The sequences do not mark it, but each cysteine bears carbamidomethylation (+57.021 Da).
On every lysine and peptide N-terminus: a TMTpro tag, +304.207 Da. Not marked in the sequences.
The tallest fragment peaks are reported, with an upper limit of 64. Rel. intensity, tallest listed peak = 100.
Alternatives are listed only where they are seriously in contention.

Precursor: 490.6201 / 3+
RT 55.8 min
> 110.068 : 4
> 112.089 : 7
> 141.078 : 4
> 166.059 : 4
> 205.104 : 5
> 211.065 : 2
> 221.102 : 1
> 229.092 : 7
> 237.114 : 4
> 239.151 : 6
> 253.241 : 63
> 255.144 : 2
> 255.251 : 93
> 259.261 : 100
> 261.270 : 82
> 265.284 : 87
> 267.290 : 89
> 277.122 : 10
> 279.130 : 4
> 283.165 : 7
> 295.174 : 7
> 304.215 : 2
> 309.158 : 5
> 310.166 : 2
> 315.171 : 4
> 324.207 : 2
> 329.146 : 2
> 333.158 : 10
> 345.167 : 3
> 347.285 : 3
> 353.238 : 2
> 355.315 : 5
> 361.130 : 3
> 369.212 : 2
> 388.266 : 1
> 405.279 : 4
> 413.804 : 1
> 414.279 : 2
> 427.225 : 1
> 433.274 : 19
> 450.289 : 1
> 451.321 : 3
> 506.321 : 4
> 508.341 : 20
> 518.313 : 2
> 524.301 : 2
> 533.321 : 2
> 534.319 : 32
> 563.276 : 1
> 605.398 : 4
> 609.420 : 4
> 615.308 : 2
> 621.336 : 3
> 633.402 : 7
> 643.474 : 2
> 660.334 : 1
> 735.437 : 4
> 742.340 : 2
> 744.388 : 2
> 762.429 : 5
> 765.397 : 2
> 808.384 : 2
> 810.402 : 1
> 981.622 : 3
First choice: QTVEAEGK (prob. 0.90)
Mods: only the fixed ones; Formula: C51[13C]14H110N12[15N]4O21; Error: +0.1 ppm; Cleavages seen: 5 of 7; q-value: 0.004; From protein: ATP-dependent RNA helicase SUPV3L1, mitochondrial (Supv3l1, G3H6T7); Residues: 260-267; Neutral mass: 1468.838 Da
Peak identities:
  405.279 a1
  433.274 b1
  451.321 y1
  506.321 a2
  508.341 y2
  534.319 b2
  605.398 a3
  762.429 b4

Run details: Sample origin: Cricetulus griseus. Sample details: run type: fraction series; strain: CHO-K1 GS; material: cells; extract: tryptic peptides, high pH reversed-phase fraction; fraction: fraction 1. The protein sample was treated with trypsin for digestion. Tandem mass spectra were obtained on timsTOF Pro.